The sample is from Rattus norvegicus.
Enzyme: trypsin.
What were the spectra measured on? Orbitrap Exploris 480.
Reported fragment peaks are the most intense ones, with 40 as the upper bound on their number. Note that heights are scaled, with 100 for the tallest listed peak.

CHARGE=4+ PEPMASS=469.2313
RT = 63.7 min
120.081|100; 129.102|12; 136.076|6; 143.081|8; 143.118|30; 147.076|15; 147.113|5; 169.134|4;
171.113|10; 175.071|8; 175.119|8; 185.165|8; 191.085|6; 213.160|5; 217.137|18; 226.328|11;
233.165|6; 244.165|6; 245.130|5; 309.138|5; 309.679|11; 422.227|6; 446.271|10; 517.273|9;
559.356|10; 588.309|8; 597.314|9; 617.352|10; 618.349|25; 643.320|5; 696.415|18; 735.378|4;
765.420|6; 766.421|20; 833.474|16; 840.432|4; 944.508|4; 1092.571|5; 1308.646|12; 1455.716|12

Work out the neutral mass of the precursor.
Multiplying (m/z − 1.00728) by 4 gives a neutral mass of 1872.896 Da.

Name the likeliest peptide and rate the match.
SSMLFDTMQHHLALSR
Confidence: 99%
Lower-ranked matches: n/a

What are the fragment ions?
120.081	imm(F)
217.137	internal-ML-CO
696.415	y6
833.474	y7
147.076	a2
1455.716	y12
1308.646	y11
559.356	y5
446.271	y4
597.314	y10++
175.071	b2
588.309	y10-H2O++
175.119	y1
1092.571	y9
245.130	internal-ML
944.508	y8-NH3

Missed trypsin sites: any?
Missed cleavages: none.